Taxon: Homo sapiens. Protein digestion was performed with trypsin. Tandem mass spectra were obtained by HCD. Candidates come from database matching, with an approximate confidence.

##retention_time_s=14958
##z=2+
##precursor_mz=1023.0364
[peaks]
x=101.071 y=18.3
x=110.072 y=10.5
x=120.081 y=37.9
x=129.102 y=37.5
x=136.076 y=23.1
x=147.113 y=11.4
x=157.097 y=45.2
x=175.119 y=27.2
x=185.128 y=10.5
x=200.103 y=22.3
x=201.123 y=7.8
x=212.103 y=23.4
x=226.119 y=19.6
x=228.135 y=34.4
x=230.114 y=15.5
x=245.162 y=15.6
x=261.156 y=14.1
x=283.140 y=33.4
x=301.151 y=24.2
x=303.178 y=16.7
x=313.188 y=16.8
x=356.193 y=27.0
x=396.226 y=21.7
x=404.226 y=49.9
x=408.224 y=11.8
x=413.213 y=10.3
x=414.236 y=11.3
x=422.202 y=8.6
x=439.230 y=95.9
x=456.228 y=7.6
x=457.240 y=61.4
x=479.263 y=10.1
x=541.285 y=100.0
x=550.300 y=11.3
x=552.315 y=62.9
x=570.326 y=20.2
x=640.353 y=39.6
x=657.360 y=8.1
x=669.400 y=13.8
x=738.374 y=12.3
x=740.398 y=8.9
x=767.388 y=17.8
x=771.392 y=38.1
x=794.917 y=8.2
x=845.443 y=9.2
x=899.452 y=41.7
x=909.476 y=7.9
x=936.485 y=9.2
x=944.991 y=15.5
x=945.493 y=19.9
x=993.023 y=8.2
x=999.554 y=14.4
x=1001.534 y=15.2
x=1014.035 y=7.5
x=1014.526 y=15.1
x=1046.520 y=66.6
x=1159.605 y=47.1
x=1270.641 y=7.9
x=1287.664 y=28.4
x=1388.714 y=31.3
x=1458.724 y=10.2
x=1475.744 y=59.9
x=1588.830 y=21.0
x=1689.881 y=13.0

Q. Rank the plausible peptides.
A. [Carbamyl]-LAQTLSTQLFQMVHTQR - 99%

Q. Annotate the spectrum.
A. y1 = 175.119; y2 = 303.178; y3 = 404.226; y4 = 541.285; y5 = 640.353; y6 = 771.392; y7 = 899.452; y8 = 1046.520; y9 = 1159.605; y10 = 1287.664; y11 = 1388.714; y12 = 1475.744; y12++ = 738.374; y13 = 1588.830; y13++ = 794.917; y14 = 1689.881; y14++ = 845.443; y15++ = 909.476; y16++ = 944.991; b1 = 157.097; b2 = 228.135; b3 = 356.193; b4 = 457.240; b5 = 570.326; b6 = 657.360; b9 = 999.554; y10-NH3 = 1270.641; y12-NH3 = 1458.724; y16-NH3++ = 936.485; b4-H2O = 439.230; b5-H2O = 552.315; b7-H2O = 740.398; a1 = 129.102; prec-H2O++ = 1014.035; prec-NH3++ = 1014.526; int AQ = 200.103; int LS = 201.123; int QT-H2O = 212.103; int QT = 230.114; int AQT-H2O = 283.140; int AQT = 301.151; int AQTL = 414.236; imm. Q = 101.071; imm. H = 110.072; imm. F = 120.081; y16++ iso1 = 945.493

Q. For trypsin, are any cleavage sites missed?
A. Count: 0.

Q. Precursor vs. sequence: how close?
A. Expected m/z 1023.0335; deviation +2.9 ppm.

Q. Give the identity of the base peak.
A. You are looking at y4 at m/z 541.285, which corresponds to the last 4 residues (HTQR), charge 1+.